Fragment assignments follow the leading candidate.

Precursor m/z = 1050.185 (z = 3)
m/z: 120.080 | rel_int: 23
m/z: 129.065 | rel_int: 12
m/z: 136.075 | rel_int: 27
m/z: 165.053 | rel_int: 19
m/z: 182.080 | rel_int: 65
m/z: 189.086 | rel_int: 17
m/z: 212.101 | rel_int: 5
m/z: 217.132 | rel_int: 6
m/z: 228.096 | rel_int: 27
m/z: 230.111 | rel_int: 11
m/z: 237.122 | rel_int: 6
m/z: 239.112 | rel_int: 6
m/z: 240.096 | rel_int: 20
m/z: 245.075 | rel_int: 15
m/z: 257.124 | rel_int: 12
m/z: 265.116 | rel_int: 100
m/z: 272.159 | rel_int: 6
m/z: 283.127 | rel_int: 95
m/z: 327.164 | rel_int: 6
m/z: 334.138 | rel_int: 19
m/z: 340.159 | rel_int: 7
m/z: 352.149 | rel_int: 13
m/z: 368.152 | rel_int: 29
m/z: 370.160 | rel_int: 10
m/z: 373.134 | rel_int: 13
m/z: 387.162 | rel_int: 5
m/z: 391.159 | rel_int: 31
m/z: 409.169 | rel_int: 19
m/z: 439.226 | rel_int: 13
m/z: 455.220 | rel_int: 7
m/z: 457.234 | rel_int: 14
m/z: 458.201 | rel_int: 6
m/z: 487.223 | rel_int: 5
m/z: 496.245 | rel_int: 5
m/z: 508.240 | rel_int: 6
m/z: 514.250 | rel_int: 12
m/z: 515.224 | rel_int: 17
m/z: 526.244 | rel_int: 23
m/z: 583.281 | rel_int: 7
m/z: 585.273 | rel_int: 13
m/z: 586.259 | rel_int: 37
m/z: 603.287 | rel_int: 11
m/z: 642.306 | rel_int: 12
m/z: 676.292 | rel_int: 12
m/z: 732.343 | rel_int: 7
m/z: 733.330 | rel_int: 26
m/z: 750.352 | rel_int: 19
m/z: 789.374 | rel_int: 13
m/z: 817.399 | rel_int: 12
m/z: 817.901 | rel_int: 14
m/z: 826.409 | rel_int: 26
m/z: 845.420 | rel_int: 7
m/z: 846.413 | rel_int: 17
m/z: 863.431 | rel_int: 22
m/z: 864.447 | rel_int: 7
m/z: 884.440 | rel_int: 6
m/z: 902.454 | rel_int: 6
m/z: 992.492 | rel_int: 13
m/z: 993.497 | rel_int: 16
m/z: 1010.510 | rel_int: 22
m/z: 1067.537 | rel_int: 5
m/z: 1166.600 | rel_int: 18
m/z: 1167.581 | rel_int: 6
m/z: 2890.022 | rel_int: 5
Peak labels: 120.080 -> immonium F, 129.065 -> int. GA, 136.075 -> immonium Y, 182.080 -> y_1, 189.086 -> int. ST, 212.101 -> int. GAT-H2O, 230.111 -> int. GAT, 239.112 -> b_2-H2O, 240.096 -> b_2-NH3, 245.075 -> int. DE, 257.124 -> b_2, 265.116 -> y_2-H2O, 272.159 -> int. LSA, 283.127 -> y_2, 352.149 -> y_3-H2O, 368.152 -> b_3-NH3, 370.160 -> y_3, 373.134 -> int. DEQ, 409.169 -> y_4-H2O, 508.240 -> y_5-H2O, 514.250 -> b_4-H2O, 515.224 -> b_4-NH3, 526.244 -> y_5, 585.273 -> b_5-H2O, 586.259 -> b_5-NH3, 603.287 -> b_5, 732.343 -> b_6-H2O, 733.330 -> b_6-NH3, 750.352 -> b_6, 826.409 -> y_9, 845.420 -> b_7-H2O, 846.413 -> b_7-NH3, 863.431 -> b_7, 992.492 -> b_8-H2O, 993.497 -> b_8-NH3, 1010.510 -> b_8, 1067.537 -> b_9, 1166.600 -> b_10
Ranking:
1. QQQFAFLFGVDEQLLSALVMGATGAVGSTY - probable
PTMs: none | Calculated monoisotopic mass: 3147.5587 Da | Cleavages seen: 12 of 29 | Protein: N-acetylneuraminate lyase (NPL, Q9BXD5) | Measured neutral mass: 3147.533 Da

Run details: Sample from Homo sapiens. Note that fragmentation was by HCD.